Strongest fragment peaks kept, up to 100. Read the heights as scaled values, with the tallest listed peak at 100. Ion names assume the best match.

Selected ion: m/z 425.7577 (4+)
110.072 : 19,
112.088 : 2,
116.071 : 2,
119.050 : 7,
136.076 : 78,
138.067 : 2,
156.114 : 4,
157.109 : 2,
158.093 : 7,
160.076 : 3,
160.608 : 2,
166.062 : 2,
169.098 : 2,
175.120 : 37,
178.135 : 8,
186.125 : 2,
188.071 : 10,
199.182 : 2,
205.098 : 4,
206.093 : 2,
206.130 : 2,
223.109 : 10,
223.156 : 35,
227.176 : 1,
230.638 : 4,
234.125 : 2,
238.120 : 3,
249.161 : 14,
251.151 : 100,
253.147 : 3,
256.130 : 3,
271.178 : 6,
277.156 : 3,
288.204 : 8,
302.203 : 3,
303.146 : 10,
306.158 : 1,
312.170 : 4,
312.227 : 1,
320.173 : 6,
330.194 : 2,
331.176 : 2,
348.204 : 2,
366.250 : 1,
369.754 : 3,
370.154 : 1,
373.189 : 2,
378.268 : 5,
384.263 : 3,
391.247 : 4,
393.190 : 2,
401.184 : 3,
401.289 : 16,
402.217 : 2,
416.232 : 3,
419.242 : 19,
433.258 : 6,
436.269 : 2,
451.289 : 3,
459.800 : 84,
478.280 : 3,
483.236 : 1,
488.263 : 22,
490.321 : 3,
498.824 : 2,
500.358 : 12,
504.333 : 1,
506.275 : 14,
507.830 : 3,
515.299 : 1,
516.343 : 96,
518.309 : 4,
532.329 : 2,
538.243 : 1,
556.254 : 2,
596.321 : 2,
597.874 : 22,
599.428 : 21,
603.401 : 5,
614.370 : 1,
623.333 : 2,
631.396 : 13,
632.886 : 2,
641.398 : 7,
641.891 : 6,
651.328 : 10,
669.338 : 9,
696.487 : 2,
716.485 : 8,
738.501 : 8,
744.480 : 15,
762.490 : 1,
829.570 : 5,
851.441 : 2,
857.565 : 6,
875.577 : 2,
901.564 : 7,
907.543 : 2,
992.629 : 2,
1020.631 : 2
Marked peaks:
110.072: immonium H
112.088: immonium R-NH3
136.076: immonium Y
157.109: y1-H2O
158.093: y1-NH3
169.098: internal-PA
175.120: y1
199.182: internal-LL-CO
223.156: a2
227.176: internal-LL
238.120: internal-PAS-H2O
249.161: internal-YL-CO
251.151: b2
256.130: internal-PAS
271.178: y2-NH3
277.156: internal-YL
288.204: y2
312.227: internal-VVL
320.173: internal-YR
330.194: b3-H2O
348.204: b3
369.754: y6-NH3^2
378.268: y6^2
384.263: y3-NH3
391.247: a4
401.289: y3
419.242: b4
433.258: internal-LYR
451.289: y7-NH3^2
459.800: y7^2
478.280: a5
488.263: b5-H2O
500.358: y4
506.275: b5
507.830: y8-NH3^2
516.343: y8^2
518.309: internal-YRVV
532.329: internal-LYRV
596.321: internal-YLYR
597.874: y9^2
599.428: y5
651.328: b6-H2O
669.338: b6
738.501: y6-NH3
901.564: y7-NH3
ID: HLPASYLYRVVLLR (very high)
Molecular formula: C81H130N22O18
Mass error: +4.9 ppm
Explained intensity: 78%
From protein: Raftlin-2 (RFTN2, Q52LD8)
Protein positions: 91-104
Taxon: Homo sapiens
Neutral mass: 1699.002 Da

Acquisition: Taxonomy: Homo sapiens. Enzymatic digestion was performed using trypsin. These are HCD spectra.